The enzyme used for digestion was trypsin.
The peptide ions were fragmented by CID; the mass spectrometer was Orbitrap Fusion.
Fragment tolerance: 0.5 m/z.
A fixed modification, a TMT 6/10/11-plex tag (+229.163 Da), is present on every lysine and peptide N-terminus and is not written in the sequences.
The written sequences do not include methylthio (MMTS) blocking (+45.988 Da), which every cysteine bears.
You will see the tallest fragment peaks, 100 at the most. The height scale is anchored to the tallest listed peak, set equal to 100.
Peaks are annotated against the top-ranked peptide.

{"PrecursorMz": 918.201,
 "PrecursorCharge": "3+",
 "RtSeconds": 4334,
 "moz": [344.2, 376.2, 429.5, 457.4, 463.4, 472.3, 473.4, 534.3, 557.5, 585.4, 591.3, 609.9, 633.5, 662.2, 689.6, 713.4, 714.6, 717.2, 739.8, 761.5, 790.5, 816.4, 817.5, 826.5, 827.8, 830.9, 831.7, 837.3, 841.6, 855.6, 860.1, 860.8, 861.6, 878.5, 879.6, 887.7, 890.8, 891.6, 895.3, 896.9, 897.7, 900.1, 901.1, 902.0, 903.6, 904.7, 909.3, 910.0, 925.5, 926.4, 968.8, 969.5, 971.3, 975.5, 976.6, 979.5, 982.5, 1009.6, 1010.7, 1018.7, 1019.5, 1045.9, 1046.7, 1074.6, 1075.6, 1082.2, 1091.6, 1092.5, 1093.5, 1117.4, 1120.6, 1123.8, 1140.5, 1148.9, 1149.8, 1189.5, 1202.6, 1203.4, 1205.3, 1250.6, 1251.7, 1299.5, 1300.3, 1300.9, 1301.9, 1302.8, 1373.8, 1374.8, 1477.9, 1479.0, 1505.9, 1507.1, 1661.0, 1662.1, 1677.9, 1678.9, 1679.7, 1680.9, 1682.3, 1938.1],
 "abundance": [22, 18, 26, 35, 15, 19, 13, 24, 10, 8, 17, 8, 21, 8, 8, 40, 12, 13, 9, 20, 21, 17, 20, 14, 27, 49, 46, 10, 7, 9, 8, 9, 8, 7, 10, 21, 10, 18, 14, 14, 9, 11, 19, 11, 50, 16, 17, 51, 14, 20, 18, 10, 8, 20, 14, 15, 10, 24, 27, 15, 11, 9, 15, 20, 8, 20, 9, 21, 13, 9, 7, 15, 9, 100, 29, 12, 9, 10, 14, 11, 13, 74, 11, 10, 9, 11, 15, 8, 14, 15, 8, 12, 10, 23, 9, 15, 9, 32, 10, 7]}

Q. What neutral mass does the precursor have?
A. First m/z − 1.00728, then × 3: 2751.581 Da.

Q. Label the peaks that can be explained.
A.
- y1, 376.2
- y2, 463.4
- y4, 591.3
- y7, 790.5
- y8, 903.6
- y13, 1661.0
- y13++, 830.9
- y14++, 887.7
- y18++, 1148.9
- y19++, 1205.3
- b1, 344.2
- b2, 457.4
- b6, 979.5
- b10++, 817.5
- b12++, 925.5
- b14++, 1010.7
- b17++, 1117.4
- b19++, 1189.5
- y14-H2O++, 878.5
- b7-H2O, 1074.6
- y9 or y16++, 1018.7
- y8 isotope, 904.7

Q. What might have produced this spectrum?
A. {"NLPYVYIPSKTDLGAAAGSK": "99%"}

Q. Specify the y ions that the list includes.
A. y1, y2, y4, y7, y8, y13, y14, y18 and y19.

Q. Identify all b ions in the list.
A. b1, b2, b6, b10, b12, b14, b17 and b19.